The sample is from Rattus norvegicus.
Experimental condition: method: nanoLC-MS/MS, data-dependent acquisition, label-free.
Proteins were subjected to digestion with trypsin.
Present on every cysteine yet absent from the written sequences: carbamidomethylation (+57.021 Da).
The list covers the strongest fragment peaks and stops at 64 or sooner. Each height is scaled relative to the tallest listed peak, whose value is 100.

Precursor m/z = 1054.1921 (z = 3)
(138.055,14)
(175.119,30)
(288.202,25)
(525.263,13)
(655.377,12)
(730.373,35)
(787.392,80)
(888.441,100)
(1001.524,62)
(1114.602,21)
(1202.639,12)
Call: VGTGLNLCAQGCGAILDTGTSLITGPSEEIR
Chance of being right: 90%
PTMs: only the fixed ones
Calculated monoisotopic mass: 3159.5540 Da
Precursor error: +0.1 ppm
Cleavages seen: 8 of 30
From protein: Napsin A aspartic peptidase (Napsa, F7FL28)
Protein positions: 263-293
Fragment annotation: 175.12: y1+, 288.20: y2+, 525.26: b6-NH3+, 655.38: b7+, 730.37: y6+, 787.39: y7+, 888.44: y8+, 1001.52: y9+, 1114.60: y10+